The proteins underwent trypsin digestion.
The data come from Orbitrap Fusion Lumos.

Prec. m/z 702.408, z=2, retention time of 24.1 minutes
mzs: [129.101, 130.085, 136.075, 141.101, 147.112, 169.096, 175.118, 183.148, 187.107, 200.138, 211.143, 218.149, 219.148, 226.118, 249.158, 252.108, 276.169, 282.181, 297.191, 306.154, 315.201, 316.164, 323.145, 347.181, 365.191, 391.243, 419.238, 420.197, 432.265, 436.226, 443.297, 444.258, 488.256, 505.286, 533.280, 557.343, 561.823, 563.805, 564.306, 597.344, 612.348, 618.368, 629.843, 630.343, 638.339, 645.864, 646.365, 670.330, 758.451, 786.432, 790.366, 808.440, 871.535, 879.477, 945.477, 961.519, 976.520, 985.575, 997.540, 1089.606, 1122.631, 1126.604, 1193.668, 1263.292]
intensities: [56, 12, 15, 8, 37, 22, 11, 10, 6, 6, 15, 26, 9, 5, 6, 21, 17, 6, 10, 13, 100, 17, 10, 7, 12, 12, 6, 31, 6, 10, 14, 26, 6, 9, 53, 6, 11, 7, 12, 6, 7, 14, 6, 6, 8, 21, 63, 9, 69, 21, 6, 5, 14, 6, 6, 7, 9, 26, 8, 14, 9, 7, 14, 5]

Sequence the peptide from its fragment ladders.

The 2+ precursor ion, m/z 702.408, has neutral mass 1402.801 Da.

Reading the y ions from the C-terminus, with water plus a proton (19.018) as the start:
y1 147.112: +128.094 = K
y2 218.149: +71.037 = A
y3 315.201: +97.052 = P
y4 443.297: +128.096 = K
y(n) 758.451: +315.154 = a gap that this step does not resolve
y(n) 871.535: +113.084 = L/I
y(n) 985.575: +114.040 = N
y(n) 1122.631: +137.056 = H
y(n) 1193.668: +71.037 = A
From the last y ion to the whole peptide (MH+): 210.14 = a gap that could be L/I + P

b series (read from the N-terminus; start 1.007, a proton):
b2 211.143: +210.136 = a gap that could be L/I + P
b3 282.181: +71.038 = A
b4 419.238: +137.057 = H
b5 533.280: +114.042 = N
b6 646.365: +113.085 = L/I
b(n) 961.519: +315.154 = a gap that this step does not resolve
b(n) 1089.606: +128.087 = K
Gap from the last b ion to MH+ - H2O: 296.19 = a gap that this step does not resolve

Combined: [210.136]AHNL[315.154]KPAK. These steps give only the mass of each gap. Read L as L or I.

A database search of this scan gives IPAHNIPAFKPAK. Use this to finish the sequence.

210.136: IP, 210.137 by calculation
315.154: PAF, 315.158 by calculation
Whole peptide: calculated 1402.809 Da, measured 1402.801.

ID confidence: firm, 99%
Fragment ions: 129.101 (y_1-H2O), 130.085 (y_1-NH3), 141.101 (int(PA-CO)), 147.112 (y_1), 169.096 (int(PA)), 183.148 (a_2), 200.138 (y_2-H2O), 211.143 (b_2), 218.149 (y_2), 252.108 (int(HN)), 276.169 (int(FK)), 282.181 (b_3), 297.191 (y_3-H2O), 306.154 (int(PAH)), 315.201 (y_3), 316.164 (int(PAF)), 323.145 (int(AHN)), 365.191 (int(HNI)), 391.243 (a_4), 419.238 (b_4), 420.197 (int(PAHN)), 436.226 (int(AHNI)), 443.297 (y_4), 444.258 (int(PAFK)), 505.286 (a_5), 533.280 (b_5), 561.823 (y_10^2), 597.344 (y_11^2), 612.348 (int(PAFKPA)), 618.368 (a_6), 645.864 (y_12^2), 646.365 (b_6), 758.451 (y_7), 871.535 (y_8), 961.519 (b_9), 985.575 (y_9), 1089.606 (b_10), 1122.631 (y_10), 1193.668 (y_11)